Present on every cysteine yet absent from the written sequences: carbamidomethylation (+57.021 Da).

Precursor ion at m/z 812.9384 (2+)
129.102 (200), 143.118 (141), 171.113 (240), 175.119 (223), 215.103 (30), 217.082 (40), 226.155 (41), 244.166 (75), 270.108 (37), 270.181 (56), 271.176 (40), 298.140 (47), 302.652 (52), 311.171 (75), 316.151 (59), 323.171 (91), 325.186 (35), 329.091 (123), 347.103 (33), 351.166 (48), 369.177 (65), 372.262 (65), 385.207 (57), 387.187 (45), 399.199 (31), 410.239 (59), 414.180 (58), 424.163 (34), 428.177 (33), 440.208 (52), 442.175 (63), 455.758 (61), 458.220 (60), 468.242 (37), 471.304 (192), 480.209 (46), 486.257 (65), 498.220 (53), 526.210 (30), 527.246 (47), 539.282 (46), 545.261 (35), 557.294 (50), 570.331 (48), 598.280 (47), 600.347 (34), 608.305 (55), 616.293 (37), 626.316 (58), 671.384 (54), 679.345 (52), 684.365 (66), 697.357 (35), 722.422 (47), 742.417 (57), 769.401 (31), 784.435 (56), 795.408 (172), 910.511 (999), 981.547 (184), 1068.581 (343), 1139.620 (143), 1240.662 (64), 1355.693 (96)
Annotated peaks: 175.119 (y1+); 471.304 (y4+); 600.347 (y5+); 671.384 (y6+); 742.417 (y7+); 910.511 (y9+); 455.758 (y9++); 981.547 (y10+); 1068.581 (y11+); 1139.620 (y12+); 1240.662 (y13+); 1355.693 (y14+); 171.113 (b2+); 270.181 (b3+); 385.207 (b4+); 486.257 (b5+); 557.294 (b6+); 468.242 (b5-H2O+); 539.282 (b6-H2O+); 626.316 (b7-H2O+); 697.357 (b8-H2O+); 143.118 (a2+); 215.103 (int(VD)); 217.082 (int(DT)); 298.140 (int(AEP)); 311.171 (int(APAA)); 316.151 (int(VDT)); 369.177 (int(AAEP)); 387.187 (int(VDTA))
Ranking:
1. AVVDTASAPAAAEPAKR | 99%
Modified residues: none
Formula: C69H117N21O24
Precursor error: +2.6 ppm
Share of listed intensity explained: 64%
Taxon: Brachypodium distachyon
Measured neutral mass: 1623.862 Da
Order taken from the database: A1-V2, P9-A10, P14-K16

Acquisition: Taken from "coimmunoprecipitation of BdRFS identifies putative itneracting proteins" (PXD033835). Taxon: Brachypodium distachyon. Recorded for this sample: material: leaf; health: healthy; extract: co-immunoprecipitation eluate, in-gel trypsin digest. The digesting enzyme was trypsin. The mass spectrometer used was Q Exactive HF, with HCD as the fragmentation method.